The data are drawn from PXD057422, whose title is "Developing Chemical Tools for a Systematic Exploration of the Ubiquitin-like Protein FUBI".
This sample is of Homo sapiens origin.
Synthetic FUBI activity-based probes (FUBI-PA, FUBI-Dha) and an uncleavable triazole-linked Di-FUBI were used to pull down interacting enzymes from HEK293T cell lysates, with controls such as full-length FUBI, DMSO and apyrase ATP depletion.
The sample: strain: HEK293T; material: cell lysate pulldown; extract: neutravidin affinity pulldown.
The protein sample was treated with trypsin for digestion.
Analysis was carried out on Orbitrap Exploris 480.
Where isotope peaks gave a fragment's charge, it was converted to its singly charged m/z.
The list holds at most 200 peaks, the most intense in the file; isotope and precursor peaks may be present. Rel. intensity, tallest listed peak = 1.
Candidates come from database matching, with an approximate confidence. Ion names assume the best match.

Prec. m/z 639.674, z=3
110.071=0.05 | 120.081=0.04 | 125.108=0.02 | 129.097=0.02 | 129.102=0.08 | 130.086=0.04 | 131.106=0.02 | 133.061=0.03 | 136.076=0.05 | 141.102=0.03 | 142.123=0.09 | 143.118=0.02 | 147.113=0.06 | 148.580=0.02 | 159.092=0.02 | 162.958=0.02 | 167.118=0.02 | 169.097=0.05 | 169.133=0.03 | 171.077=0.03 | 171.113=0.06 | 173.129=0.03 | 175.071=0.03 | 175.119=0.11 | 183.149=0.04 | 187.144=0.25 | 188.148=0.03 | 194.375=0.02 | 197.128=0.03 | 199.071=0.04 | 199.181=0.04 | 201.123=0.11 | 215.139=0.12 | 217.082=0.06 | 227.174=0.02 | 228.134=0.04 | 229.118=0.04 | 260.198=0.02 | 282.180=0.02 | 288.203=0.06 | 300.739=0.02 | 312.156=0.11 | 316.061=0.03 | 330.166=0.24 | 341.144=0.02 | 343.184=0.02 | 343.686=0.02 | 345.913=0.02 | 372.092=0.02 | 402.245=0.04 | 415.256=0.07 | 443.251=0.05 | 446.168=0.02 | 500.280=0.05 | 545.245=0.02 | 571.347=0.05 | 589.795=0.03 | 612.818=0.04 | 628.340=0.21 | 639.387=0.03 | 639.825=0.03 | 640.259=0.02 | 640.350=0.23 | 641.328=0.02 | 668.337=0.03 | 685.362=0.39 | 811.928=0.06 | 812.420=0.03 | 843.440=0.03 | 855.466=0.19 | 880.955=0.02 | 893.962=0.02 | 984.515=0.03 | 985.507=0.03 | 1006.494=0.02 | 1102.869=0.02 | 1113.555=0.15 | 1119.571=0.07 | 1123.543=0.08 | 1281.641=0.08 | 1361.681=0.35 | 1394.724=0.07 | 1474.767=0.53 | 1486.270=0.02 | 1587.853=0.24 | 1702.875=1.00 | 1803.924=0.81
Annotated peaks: 175.119 y1 +R, 288.203 y2 +I, 1474.767 y13, 1587.853 y14 +L, 1803.924 y16 +SE, 201.123 b2 +LS, 330.166 b3 +E, 443.251 b4 +L, 500.280 b5 +G, 984.515 b9, 685.362 b13++, 893.962 y16-NH3++, 312.156 b3-H2O, 1281.641 b12-NH3, 641.328 b12-NH3++, 173.129 a2, 415.256 a4, 143.118 internal LG-CO, 171.113 internal LG, 199.071 internal SE-H2O, 217.082 internal SE, 228.134 internal NL
Match: LSELGREAQNLSAMEIR - 75%